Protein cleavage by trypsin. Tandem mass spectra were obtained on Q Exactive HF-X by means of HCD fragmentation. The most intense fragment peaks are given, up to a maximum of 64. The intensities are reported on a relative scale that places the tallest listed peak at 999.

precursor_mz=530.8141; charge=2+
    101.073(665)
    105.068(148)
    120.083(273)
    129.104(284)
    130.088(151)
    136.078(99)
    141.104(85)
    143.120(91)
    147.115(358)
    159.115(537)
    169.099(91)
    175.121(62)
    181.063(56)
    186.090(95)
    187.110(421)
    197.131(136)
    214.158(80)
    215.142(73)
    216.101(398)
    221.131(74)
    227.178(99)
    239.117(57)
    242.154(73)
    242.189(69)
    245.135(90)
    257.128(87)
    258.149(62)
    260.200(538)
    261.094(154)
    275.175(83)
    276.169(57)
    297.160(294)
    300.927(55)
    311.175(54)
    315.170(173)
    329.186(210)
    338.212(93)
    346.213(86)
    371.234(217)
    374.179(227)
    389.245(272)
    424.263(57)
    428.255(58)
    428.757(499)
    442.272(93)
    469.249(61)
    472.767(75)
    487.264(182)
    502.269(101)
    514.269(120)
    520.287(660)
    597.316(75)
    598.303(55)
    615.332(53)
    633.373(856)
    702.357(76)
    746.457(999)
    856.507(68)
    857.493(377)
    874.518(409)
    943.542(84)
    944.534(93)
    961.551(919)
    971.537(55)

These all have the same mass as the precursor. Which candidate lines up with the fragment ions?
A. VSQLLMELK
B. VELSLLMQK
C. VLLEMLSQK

A, which is VSQLLMELK. Ion types: b and y; matched: 11 for A, 3 for B and 3 for C.

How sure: near certain
Explained peaks:
147.115,y1+ +K
260.200,y2+ +L
389.245,y3+ +E
520.287,y4+ +M
633.373,y5+ +L
746.457,y6+ +L
874.518,y7+ +Q
961.551,y8+ +S
187.110,b2+ +VS
315.170,b3+ +Q
428.255,b4+ +L
129.104,y1-H2O+
130.088,y1-NH3+
242.189,y2-H2O+
371.234,y3-H2O+
856.507,y7-H2O+
857.493,y7-NH3+
428.757,y7-H2O++
943.542,y8-H2O+
472.767,y8-NH3++
169.099,b2-H2O+
297.160,b3-H2O+
159.115,a2+
214.158,internal QL-CO
216.101,internal SQ
227.178,internal LL
242.154,internal QL
245.135,internal LM
261.094,internal ME
311.175,internal SQL-H2O
329.186,internal SQL
374.179,internal LME
442.272,internal SQLL
487.264,internal LLME
101.073,imm(Q)